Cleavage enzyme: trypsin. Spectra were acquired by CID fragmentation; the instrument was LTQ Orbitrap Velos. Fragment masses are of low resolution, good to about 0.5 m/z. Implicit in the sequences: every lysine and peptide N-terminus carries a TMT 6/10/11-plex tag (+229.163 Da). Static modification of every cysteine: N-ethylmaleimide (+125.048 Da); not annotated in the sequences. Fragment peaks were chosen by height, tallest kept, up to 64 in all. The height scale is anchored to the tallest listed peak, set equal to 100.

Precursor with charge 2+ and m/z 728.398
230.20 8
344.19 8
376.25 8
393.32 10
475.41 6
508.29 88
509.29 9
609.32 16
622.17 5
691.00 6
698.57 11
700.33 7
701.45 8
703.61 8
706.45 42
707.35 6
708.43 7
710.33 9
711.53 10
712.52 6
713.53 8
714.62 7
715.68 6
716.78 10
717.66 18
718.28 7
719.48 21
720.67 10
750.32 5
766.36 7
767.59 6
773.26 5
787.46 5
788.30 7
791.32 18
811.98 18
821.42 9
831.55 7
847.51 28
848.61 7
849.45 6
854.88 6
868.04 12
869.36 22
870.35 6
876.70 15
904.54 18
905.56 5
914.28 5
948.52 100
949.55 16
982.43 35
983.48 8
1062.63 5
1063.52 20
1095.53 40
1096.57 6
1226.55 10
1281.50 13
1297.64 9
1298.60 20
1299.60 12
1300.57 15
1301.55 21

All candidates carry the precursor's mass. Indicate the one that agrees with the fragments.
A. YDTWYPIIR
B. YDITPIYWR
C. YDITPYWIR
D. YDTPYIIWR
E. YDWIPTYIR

YDTPYIIWR, listed as D. How many b and y ions match? 7 for A, 6 for B, 6 for C, 12 for D and 6 for E.

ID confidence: very strong, 99%
Matched peaks: 750.32 y5; 847.51 y6; 948.52 y7; 1063.52 y8; 393.32 b1; 508.29 b2; 609.32 b3; 706.45 b4; 869.36 b5; 982.43 b6; 1095.53 b7; 1281.50 b8; 344.19 y2-17; 719.48 prec-18^2; 509.29 b2 isotope; 707.35 b4 isotope; 848.61 y6 isotope; 870.35 b5 isotope; 949.55 y7 isotope; 983.48 b6 isotope; 1096.57 b7 isotope